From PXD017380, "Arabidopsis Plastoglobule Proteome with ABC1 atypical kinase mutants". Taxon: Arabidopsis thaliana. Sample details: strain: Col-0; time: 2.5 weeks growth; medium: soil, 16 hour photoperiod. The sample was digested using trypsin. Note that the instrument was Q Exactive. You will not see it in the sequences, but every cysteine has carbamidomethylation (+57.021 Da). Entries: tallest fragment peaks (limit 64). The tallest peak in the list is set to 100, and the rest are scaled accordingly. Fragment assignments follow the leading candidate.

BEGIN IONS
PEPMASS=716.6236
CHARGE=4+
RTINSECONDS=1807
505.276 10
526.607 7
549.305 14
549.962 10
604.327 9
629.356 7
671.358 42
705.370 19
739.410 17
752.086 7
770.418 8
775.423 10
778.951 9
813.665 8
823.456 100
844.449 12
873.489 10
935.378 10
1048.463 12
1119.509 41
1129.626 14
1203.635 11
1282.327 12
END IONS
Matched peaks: y4 (505.28); y7 +EPI (844.45); y12 2+ (739.41); y14 2+ +PA (823.46); y14 3+ (549.31); b8 (935.38); b9 +L (1048.46); b10 +A (1119.51); internal-PHANLA (604.33)
Best hit: [+42.0106]-SEEQPHANLAVPAFKTEKEPITQTR
How sure: fairly high, 90%
Calculated mass: 2862.4512 Da
Mass error: +4.9 ppm
Matched intensity: 56%
Observed mass: 2862.465 Da
Order not shown by the fragments: S1-N8, P12-A13, F14-K18, E19-I21, T22-R25